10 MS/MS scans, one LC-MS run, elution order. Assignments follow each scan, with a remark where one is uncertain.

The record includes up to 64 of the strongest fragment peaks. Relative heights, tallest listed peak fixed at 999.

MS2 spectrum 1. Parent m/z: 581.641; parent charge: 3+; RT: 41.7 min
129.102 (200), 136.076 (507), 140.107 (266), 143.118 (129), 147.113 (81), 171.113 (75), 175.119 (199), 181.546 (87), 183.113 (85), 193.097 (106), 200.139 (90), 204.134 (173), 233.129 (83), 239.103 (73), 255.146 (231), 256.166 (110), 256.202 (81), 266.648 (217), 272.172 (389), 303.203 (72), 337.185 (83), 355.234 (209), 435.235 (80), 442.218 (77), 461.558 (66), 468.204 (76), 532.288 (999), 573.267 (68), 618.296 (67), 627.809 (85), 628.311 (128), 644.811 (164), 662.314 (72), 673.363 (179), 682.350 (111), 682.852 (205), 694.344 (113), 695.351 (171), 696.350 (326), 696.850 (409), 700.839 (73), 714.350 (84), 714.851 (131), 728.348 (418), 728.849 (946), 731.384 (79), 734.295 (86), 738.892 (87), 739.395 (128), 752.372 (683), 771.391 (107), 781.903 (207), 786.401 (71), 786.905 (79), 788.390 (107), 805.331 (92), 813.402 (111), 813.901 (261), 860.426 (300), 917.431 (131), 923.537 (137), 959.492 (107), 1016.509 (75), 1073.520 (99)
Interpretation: VAK[Propionyl]VSQGVEDGPDTKR at M+1 (90%)
Peak labels: 143.118 = a2, 171.113 = b2, 175.119 = y1, 337.185 = y6^2, 355.234 = b3, 644.811 = y12^2, 673.363 = y6, 694.344 = y13^2, 786.401 = y14^2, 786.905 = y14^2 isotope, 788.390 = y7, 917.431 = y8, 1016.509 = y9, 1073.520 = y10

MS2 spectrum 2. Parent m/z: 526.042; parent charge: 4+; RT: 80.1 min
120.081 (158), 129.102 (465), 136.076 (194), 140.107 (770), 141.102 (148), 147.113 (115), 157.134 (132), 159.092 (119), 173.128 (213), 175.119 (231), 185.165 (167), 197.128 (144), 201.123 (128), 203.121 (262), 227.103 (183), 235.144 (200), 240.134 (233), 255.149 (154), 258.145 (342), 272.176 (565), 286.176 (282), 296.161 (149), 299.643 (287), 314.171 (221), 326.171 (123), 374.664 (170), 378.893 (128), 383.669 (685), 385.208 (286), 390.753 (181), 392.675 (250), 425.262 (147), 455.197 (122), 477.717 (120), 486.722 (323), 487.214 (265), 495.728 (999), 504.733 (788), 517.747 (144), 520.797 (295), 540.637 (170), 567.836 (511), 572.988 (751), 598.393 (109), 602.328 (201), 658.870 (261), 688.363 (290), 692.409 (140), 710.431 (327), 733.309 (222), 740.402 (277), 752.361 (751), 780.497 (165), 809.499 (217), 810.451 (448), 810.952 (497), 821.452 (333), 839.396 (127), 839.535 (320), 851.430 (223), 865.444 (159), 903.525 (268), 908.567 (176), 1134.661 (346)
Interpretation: K[Propionyl]EAPPMEKPEVVK[Propionyl]THLR (55%) or [Propionyl]-KEAPPMEKPEVVK[Propionyl]THLR (5%)
Same sequence; the site is what is uncertain.
Peak labels for the first candidate: 157.134 = a1, 175.119 = y1, 286.176 = a2, 296.161 = b2-18, 314.171 = b2, 326.171 = int(PEV), 378.893 = y9^3, 385.208 = b3, 425.262 = y3, 455.197 = int(PPME), 540.637 = y13^3, 567.836 = y9^2, 572.988 = y14^3, 710.431 = y5, 809.499 = y6, 810.451 = y13^2, 810.952 = y13^2 isotope, 839.396 = b7, 908.567 = y7, 1134.661 = y9

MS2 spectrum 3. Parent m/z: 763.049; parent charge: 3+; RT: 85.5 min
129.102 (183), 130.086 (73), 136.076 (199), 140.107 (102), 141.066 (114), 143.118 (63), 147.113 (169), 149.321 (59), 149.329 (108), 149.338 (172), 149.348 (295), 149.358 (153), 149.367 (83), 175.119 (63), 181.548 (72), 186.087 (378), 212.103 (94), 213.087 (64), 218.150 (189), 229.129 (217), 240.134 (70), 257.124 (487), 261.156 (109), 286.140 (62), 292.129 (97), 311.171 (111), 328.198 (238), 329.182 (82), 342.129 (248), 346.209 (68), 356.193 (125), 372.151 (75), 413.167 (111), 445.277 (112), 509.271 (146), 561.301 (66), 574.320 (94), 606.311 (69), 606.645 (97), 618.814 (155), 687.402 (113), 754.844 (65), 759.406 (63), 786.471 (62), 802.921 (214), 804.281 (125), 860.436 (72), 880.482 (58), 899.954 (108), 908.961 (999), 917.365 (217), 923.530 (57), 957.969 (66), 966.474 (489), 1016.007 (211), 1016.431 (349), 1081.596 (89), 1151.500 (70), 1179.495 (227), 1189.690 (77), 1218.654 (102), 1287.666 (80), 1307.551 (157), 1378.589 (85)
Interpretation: GGAAVDPDSGLEHSAHVLEK[Propionyl]GGK (90%)
Peak labels: 129.102 = y1-18, 130.086 = y1-17, 147.113 = y1, 186.087 = b3, 213.087 = int(DP), 229.129 = a4, 257.124 = b4, 261.156 = y3, 286.140 = int(AVD), 328.198 = a5, 356.193 = b5, 445.277 = y4, 574.320 = y5, 687.402 = y6, 759.406 = y14^2, 786.471 = y7, 802.921 = y15^2, 860.436 = y16^2, 899.954 = y17-18^2, 908.961 = y17^2, 923.530 = y8, 957.969 = y18-17^2, 966.474 = y18^2, 1016.007 = y19^2, 1081.596 = y10, 1218.654 = y11

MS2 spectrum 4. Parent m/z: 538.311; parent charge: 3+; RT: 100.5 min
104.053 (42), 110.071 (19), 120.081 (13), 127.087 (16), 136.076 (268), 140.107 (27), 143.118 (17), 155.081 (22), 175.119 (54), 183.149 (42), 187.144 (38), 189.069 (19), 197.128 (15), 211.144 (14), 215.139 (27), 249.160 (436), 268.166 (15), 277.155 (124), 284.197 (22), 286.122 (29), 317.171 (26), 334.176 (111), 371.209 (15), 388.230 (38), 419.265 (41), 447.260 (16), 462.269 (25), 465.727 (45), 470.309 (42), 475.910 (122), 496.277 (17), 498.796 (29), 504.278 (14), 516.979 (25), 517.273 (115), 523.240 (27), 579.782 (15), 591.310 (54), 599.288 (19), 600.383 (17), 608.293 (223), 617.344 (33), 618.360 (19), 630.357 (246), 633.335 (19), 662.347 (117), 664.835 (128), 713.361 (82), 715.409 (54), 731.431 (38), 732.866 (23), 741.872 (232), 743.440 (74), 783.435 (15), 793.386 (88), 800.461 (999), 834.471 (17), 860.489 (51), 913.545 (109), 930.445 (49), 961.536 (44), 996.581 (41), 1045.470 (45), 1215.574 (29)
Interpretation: RVTIM[Oxidation]PK[Propionyl]DIQLAR (40%)
Peak labels: 104.053 = Imm-M, 120.081 = b2-17^2, 175.119 = y1, 470.309 = b4, 498.796 = y8^2, 516.979 = prec-64^3, 600.383 = y5, 617.344 = b5, 715.409 = y6, 996.581 = y8

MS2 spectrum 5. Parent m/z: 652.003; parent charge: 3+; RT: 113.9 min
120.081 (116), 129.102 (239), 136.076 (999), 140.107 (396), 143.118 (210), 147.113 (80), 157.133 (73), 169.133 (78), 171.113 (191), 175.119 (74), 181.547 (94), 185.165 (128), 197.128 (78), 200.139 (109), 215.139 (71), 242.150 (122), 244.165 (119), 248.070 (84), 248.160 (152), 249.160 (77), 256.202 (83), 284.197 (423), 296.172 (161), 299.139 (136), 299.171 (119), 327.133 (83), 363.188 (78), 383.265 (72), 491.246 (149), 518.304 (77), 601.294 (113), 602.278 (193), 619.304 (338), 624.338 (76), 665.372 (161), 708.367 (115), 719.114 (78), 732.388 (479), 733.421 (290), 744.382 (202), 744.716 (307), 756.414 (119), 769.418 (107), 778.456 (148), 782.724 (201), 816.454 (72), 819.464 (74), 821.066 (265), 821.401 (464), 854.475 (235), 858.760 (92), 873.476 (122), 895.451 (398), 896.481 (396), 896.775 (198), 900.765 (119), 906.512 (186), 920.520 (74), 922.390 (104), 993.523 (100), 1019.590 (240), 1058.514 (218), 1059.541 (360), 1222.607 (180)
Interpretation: KYGK[Propionyl]SLYYYIQQDTK (50%) or K[Propionyl]YGKSLYYYIQQDTK (40%)
Same sequence; the site is what is uncertain.
Peak labels for the first candidate: 129.102 = y1-18, 136.076 = Imm-Y, 147.113 = y1, 248.160 = y2, 363.188 = y3, 491.246 = y4, 601.294 = y5-18, 602.278 = y5-17, 619.304 = y5, 732.388 = y6, 733.421 = b6, 895.451 = y7, 896.481 = b7, 1058.514 = y8, 1059.541 = b8, 1222.607 = b9

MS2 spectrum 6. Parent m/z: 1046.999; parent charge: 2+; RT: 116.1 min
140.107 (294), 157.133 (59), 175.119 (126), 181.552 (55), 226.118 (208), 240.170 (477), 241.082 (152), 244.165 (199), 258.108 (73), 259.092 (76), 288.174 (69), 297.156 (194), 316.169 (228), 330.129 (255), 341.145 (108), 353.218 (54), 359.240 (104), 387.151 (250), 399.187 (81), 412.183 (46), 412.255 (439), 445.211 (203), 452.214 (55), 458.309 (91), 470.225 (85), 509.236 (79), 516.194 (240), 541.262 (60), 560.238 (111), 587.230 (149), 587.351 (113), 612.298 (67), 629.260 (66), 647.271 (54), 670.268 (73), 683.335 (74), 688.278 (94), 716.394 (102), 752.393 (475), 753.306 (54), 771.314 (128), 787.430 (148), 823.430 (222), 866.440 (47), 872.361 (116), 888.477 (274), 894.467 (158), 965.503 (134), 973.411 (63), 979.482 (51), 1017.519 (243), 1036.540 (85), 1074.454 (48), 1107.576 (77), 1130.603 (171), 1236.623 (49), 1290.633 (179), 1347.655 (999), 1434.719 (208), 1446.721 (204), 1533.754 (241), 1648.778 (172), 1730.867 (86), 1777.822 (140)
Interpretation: K[Propionyl]MEDSVGC[Carbamidomethyl]LETAEEVK[Propionyl]R (85%)
Peak labels: 157.133 = a1, 175.119 = y1, 241.082 = int(EE-18), 259.092 = int(EE), 288.174 = a2, 316.169 = b2, 330.129 = int(AEE), 359.240 = y2, 445.211 = b3, 458.309 = y3, 560.238 = b4, 587.351 = y4, 629.260 = b5-18, 647.271 = b5, 716.394 = y5, 787.430 = y6, 888.477 = y7, 1017.519 = y8, 1130.603 = y9, 1290.633 = y10, 1347.655 = y11, 1446.721 = y12, 1533.754 = y13, 1648.778 = y14, 1777.822 = y15

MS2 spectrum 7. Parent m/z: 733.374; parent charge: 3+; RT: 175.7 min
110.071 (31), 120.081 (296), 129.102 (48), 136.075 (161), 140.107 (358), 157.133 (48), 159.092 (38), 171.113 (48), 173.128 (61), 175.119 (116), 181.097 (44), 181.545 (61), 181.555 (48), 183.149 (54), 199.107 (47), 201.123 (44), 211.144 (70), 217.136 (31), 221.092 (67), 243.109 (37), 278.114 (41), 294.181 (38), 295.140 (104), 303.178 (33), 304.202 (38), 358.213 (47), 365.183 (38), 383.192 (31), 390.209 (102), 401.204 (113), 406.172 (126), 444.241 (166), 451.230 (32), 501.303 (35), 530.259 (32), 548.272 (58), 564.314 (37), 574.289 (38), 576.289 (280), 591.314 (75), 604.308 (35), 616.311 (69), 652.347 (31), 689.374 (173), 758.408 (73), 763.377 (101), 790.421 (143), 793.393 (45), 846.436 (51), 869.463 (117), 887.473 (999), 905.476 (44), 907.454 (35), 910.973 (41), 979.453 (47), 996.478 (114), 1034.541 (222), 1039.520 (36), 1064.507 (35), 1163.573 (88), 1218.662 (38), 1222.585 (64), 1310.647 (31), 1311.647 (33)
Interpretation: YGGQPLFSEK[Propionyl]FPTLWSGAR at M+1 (90%)
Peak labels: 120.081 = Imm-F, 136.075 = Imm-Y, 159.092 = Imm-W, 171.113 = int(PT-28), 175.119 = y1, 181.097 = int(PT-18), 183.149 = int(PL-28), 199.107 = int(PT), 211.144 = int(PL), 221.092 = b2, 243.109 = int(GGQ), 278.114 = b3, 303.178 = y3, 358.213 = int(PLF), 383.192 = int(SEK[Propionyl]-18), 390.209 = y4, 401.204 = int(SEK[Propionyl]), 406.172 = b4, 444.241 = y8^2, 548.272 = int(FSEK[Propionyl]), 574.289 = int(PLFSE), 576.289 = y5, 616.311 = b6, 689.374 = y6, 758.408 = int(PLFSEK[Propionyl]), 763.377 = b7, 790.421 = y7, 869.463 = y8-18, 887.473 = y8, 979.453 = b9, 1034.541 = y9, 1163.573 = b10, 1218.662 = y10, 1310.647 = b11, 1311.647 = b11 isotope

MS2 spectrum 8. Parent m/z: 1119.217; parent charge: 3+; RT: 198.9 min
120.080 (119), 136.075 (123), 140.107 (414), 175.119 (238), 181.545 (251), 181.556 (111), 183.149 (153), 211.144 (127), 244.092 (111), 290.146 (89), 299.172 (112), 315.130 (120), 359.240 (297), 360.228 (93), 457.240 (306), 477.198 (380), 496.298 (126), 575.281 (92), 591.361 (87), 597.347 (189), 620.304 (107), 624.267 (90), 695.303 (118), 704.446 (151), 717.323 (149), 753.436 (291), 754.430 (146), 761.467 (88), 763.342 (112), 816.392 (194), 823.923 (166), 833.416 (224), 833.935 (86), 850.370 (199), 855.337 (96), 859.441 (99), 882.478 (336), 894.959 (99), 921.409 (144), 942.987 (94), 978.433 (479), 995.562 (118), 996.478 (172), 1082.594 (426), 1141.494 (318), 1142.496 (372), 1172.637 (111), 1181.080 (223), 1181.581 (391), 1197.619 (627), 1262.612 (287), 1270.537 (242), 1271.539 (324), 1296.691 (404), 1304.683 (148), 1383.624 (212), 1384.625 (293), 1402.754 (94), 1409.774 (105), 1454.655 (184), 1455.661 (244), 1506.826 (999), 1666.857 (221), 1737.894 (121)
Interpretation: VLGAHILGPGAGEMVN[Deamidated]EAALALEYGASC[Carbamidomethyl]EDIAR (90%)
Peak labels: 136.075 = Imm-Y, 175.119 = y1, 315.130 = int(GAGE), 359.240 = y3, 457.240 = y4-17, 591.361 = b6, 704.446 = b7, 761.467 = b8, 763.342 = y6, 823.923 = b17^2, 850.370 = y7, 859.441 = b18^2, 894.959 = b19^2, 921.409 = y8, 942.987 = b20-17^2, 978.433 = y9, 1141.494 = y10, 1142.496 = y10 isotope, 1172.637 = b13, 1270.537 = y11, 1271.539 = y11 isotope, 1383.624 = y12, 1384.625 = y12 isotope, 1402.754 = b15, 1454.655 = y13, 1455.661 = y13 isotope

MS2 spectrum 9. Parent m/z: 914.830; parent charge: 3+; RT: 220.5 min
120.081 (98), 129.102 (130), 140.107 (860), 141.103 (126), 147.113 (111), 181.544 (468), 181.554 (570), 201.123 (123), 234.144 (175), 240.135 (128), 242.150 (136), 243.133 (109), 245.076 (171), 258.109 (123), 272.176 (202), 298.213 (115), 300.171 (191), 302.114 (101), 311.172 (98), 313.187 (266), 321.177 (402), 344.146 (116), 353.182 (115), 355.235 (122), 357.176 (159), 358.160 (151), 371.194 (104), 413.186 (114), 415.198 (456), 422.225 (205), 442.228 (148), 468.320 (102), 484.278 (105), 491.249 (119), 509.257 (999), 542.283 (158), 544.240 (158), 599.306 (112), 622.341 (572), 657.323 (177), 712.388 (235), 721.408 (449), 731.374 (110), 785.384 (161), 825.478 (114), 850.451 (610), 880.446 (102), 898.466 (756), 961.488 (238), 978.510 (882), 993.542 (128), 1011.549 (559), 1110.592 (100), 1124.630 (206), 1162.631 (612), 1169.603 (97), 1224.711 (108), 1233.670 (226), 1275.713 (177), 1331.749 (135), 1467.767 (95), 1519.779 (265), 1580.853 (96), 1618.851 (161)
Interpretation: IWDLEGK[Propionyl]IIVDELK[Propionyl]QEVISTSSK (90%)
Peak labels: 129.102 = y1-18, 147.113 = y1, 201.123 = int(IS), 234.144 = y2, 242.150 = int(GK[Propionyl]), 243.133 = int(LE), 245.076 = int(DE), 258.109 = int(QE), 272.176 = a2, 298.213 = int(K[Propionyl]I), 300.171 = b2, 302.114 = int(WD), 313.187 = int(K[Propionyl]Q), 321.177 = y3, 344.146 = int(VDE), 353.182 = int(EGK[Propionyl]-18), 355.235 = int(GK[Propionyl]I), 357.176 = int(QEV), 358.160 = int(DLE), 371.194 = int(EGK[Propionyl]), 415.198 = b3, 422.225 = y4, 442.228 = int(K[Propionyl]QE), 468.320 = int(GK[Propionyl]II), 484.278 = int(LEGK[Propionyl]), 491.249 = y5-18, 509.257 = y5, 542.283 = int(DELK[Propionyl]), 544.240 = int(WDLE), 622.341 = y6, 657.323 = b5, 721.408 = y7, 850.451 = y8, 898.466 = b7, 961.488 = y9-17, 978.510 = y9, 993.542 = b8-18, 1011.549 = b8, 1124.630 = b9, 1162.631 = y10, 1275.713 = y11, 1467.767 = b12, 1519.779 = y13, 1580.853 = b13, 1618.851 = y14

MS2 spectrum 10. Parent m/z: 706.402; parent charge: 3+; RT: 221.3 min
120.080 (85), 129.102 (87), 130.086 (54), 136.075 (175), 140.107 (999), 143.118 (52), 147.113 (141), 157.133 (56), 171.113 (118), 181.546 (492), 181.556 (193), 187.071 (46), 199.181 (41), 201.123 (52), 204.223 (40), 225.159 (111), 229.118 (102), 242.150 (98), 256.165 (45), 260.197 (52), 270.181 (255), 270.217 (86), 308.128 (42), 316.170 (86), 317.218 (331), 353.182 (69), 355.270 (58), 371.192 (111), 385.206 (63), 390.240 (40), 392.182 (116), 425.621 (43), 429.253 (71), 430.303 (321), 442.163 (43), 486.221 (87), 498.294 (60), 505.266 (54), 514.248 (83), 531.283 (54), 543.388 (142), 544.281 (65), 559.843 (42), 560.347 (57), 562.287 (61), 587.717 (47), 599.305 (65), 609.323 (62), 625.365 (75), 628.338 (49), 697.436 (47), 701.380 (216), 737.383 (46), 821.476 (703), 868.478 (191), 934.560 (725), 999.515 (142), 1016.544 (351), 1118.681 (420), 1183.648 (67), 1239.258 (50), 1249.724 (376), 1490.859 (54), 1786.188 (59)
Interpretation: IGVLDEGK[Propionyl]MK[Propionyl]LDYILGLK (90%)
Peak labels: 129.102 = y1-18, 130.086 = y1-17, 136.075 = Imm-Y, 143.118 = a2, 147.113 = y1, 171.113 = b2, 187.071 = int(EG), 201.123 = int(LD-28), 229.118 = int(LD), 242.150 = int(GK[Propionyl]), 260.197 = y2, 270.181 = b3, 316.170 = int(K[Propionyl]M), 317.218 = y3, 353.182 = int(EGK[Propionyl]-18), 371.192 = int(EGK[Propionyl]), 385.206 = int(GVLD), 390.240 = int(YIL), 392.182 = int(LDY), 429.253 = int(MK[Propionyl]L), 430.303 = y4, 486.221 = int(DEGK[Propionyl]), 498.294 = b5, 505.266 = int(LDYI), 543.388 = y5, 544.281 = int(MK[Propionyl]LD), 559.843 = y9^2, 560.347 = y9^2 isotope, 609.323 = b6-18, 625.365 = y10^2, 821.476 = y7, 868.478 = b8, 934.560 = y8, 999.515 = b9, 1118.681 = y9, 1183.648 = b10, 1249.724 = y10, 1490.859 = y12

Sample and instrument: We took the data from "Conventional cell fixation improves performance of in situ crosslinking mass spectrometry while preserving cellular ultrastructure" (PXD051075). Species in the dataset: Escherichia coli and Homo sapiens. Sample conditions: strain: A549; material: cells; treatment: 4% formaldehyde fixation; dose: 1 mM labeling reagent; time: 30 min labeling; medium: Ham's F-12K with 10% FBS. Proteins were subjected to digestion with trypsin. The instrument was Orbitrap Eclipse, and the fragmentation method was HCD.